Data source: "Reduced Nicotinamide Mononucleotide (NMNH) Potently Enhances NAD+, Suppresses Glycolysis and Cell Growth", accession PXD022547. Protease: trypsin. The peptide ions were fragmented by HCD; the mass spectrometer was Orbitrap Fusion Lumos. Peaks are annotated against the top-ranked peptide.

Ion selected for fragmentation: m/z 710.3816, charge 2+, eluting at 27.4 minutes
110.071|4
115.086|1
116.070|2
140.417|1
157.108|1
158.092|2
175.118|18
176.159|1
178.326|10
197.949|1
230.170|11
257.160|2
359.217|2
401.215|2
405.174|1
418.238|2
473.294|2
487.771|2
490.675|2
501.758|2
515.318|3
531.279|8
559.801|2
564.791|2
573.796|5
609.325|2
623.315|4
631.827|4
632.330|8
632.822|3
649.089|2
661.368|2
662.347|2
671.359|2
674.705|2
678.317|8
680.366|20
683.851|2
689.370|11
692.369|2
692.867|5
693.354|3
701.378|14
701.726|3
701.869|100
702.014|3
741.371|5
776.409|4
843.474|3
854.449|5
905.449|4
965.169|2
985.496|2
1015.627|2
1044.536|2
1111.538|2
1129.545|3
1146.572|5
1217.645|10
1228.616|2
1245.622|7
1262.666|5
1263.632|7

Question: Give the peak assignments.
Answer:
- precursor-NH3(2+), 701.87
- y(1), 175.12
- precursor-H2O(2+), 701.38
- whole tag, 230.17
- a(9), 1217.65
- y(9)(2+), 531.28
- b(9), 1245.62
- b(5)-NH3, 854.45
- b(8), 1146.57
- b(4)-NH3, 741.37
- b(8)(2+), 573.80
- y(8), 905.45
- y(7), 776.41
- b(9)(2+), 623.32
- b(2), 515.32
- b(8)-NH3, 1129.55
- y(1)-NH3, 158.09
- b(8)-H2O(2+), 564.79
- y(9)-NH3, 1044.54
- y(4)-NH3, 401.22
- b(6)-NH3, 985.50
- b(9)-NH3, 1228.62
- y(2)-NH3, 257.16
- b(1), 359.22
- y(4), 418.24
- b(6)(2+), 501.76
- y(1)-H2O, 157.11

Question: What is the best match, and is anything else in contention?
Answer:
#1 (tmt)-ERENLMGSVR - 0.99

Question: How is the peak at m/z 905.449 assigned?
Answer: Identity of m/z 905.449: y(8) - the last 8 residues (ENLMGSVR), charge 1+.

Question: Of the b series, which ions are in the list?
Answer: b1, b2, b6, b8 and b9.

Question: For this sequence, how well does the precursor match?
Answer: Calc. m/z 710.3824, error -1.2 ppm.

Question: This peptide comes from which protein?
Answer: Golgi SNAP receptor complex member 1 (GOSR1, O95249), residues 134 to 143.